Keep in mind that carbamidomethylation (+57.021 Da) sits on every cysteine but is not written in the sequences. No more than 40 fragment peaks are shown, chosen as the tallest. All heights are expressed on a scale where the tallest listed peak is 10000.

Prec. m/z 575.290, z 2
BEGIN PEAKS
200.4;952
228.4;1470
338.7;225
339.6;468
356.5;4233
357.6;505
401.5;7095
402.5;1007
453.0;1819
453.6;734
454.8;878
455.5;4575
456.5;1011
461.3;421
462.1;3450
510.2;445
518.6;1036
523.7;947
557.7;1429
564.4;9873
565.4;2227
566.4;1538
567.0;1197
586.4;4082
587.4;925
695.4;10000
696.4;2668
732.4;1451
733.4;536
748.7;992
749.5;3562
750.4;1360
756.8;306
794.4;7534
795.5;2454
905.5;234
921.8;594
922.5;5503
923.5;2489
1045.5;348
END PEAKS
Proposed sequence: NLQVMYPER
Chance of being right: 99%
Next best: none found
Modifications: none
Molecular formula: C50H80N14O15S
Calculated monoisotopic mass: 1148.5648 Da
Bond coverage: 6 of 8
Precursor neutral mass: 1148.565 Da
Residues whose order the peaks leave open: P7-R9
Fragment assignments: [(200.4, "a2"), (228.4, "b2"), (356.5, "b3"), (357.6, "b3 isotope"), (401.5, "y3"), (402.5, "y3 isotope"), (453.0, "y7-H2O 2+"), (455.5, "b4"), (456.5, "b4 isotope"), (462.1, "y7 2+"), (518.6, "y8 2+"), (564.4, "y4"), (565.4, "y4 isotope"), (586.4, "b5"), (587.4, "b5 isotope"), (695.4, "y5"), (696.4, "y5 isotope"), (732.4, "b6-NH3"), (733.4, "b6-NH3 isotope"), (749.5, "b6"), (750.4, "b6 isotope"), (794.4, "y6"), (795.5, "y6 isotope"), (905.5, "y7-NH3"), (922.5, "y7"), (923.5, "y7 isotope")]

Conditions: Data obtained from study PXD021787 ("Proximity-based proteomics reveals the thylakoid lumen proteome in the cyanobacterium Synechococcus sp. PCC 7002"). The study's record names Synechococcus sp. and Picosynechococcus sp. PCC 7002. Conditions of this sample: strain: PCC 7002; material: cells; medium: A+ medium, 37 °C, continuous light; treatment: biotin-phenol 2.5 mM 30 min then H2O2 10 mM 1 min (APEX2 labelling); extract: streptavidin enrichment of biotinylated proteins, on-bead trypsin digest. The protein sample was treated with trypsin for digestion. Instrument: Q Exactive HF-X. Fragment m/z values are accurate only to about 0.5.